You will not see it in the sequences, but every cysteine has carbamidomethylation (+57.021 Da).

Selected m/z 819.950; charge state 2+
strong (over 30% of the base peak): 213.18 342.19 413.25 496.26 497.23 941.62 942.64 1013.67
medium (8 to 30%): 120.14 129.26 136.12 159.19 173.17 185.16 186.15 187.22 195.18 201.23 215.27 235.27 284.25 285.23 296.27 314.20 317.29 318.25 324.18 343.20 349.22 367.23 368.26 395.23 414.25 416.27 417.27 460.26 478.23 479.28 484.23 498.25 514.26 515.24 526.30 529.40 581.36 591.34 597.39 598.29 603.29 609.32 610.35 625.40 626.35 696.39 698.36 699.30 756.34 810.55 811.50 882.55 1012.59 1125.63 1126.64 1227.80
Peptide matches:
#1 LHLNYGNLSIPLER (confidence 90%)
Mods: none
Formula: C74H119N21O21
Explained intensity: 29%
Protein match: Putative virion structural protein 25 (SPN3US_0258, G5DF01)
Location: 63-76
Organism: Salmonella phage
Identified fragments: 496.26 -> y4-H2O+; 497.23 -> y4-H2O+ M+1; 941.62 -> y8+; 609.32 -> y5-H2O+; 514.26 -> y4+; 478.23 -> b4+; 1012.59 -> b9+; 136.12 -> imm(Y); 515.24 -> y4+ M+1; 581.36 -> y10++; 696.39 -> y6-H2O+; 698.36 -> b6+; 1125.63 -> b10+; 460.26 -> b4-H2O+

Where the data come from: The sample was taken from Salmonella phage SPN3US. The proteins underwent trypsin digestion. The experiment used Orbitrap Fusion Lumos as its mass spectrometer. Fragment m/z values are accurate only to about 0.5.